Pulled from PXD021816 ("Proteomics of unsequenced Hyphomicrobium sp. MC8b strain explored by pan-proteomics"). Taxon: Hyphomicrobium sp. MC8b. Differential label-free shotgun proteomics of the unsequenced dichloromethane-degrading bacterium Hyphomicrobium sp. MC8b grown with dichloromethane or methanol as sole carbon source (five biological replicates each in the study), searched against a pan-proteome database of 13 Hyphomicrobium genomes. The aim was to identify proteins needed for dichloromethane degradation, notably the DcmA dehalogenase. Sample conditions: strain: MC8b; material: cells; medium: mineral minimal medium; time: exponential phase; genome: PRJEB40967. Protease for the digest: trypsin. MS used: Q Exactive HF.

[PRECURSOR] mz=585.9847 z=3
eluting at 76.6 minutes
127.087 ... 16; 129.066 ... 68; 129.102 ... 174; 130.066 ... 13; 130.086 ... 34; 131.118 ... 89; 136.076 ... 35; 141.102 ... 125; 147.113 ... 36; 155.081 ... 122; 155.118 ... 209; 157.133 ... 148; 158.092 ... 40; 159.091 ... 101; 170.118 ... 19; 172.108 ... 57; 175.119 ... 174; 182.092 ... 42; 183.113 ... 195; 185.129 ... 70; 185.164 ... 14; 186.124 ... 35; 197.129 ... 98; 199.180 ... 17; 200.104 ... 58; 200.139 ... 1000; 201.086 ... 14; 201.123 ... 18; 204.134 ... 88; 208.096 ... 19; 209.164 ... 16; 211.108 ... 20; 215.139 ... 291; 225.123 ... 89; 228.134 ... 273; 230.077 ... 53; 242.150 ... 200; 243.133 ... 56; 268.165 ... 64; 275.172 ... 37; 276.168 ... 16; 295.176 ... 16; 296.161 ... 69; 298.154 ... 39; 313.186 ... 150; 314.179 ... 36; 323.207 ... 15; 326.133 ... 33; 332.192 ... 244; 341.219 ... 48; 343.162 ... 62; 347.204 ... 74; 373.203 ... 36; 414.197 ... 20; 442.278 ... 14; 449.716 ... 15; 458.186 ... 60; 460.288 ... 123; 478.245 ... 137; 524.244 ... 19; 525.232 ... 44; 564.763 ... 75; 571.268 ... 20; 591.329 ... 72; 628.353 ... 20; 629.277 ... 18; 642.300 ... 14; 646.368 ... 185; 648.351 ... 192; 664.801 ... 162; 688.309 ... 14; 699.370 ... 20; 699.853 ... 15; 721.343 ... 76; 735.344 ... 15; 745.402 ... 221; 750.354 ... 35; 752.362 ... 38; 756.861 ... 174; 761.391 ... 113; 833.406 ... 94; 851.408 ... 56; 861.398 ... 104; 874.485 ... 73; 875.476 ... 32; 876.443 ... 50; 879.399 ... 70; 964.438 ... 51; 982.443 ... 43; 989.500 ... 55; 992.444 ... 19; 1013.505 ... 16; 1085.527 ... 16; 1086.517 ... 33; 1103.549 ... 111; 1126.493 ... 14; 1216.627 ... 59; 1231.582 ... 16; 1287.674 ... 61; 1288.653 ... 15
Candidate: NIIQALNDLDWKGAGK (99%)
Modified residues: none; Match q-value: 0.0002; From protein: Citryl-CoA lyase (HYPDE_38943, N0B8U3); Location: 58-73; Observed mass: 1754.932 Da
Assignments: 129.102 [y1-H2O] | 130.086 [y1-NH3] | 147.113 [y1] | 159.091 [immonium W] | 186.124 [y2-H2O] | 200.139 [a2] | 204.134 [y2] | 211.108 [b2-NH3] | 228.134 [b2] | 275.172 [y3] | 313.186 [internal-IQA] | 323.207 [b3-H2O] | 332.192 [y4] | 341.219 [b3] | 343.162 [internal-LND] | 414.197 [internal-ALND] | 458.186 [internal-NDLD] | 460.288 [y5] | 646.368 [y6] | 699.370 [y13-H2O(2+)] | 699.853 [y13-NH3(2+)] | 761.391 [y7] | 874.485 [y8] | 989.500 [y9] | 1085.527 [y10-H2O] | 1086.517 [y10-NH3] | 1103.549 [y10] | 1216.627 [y11] | 1287.674 [y12]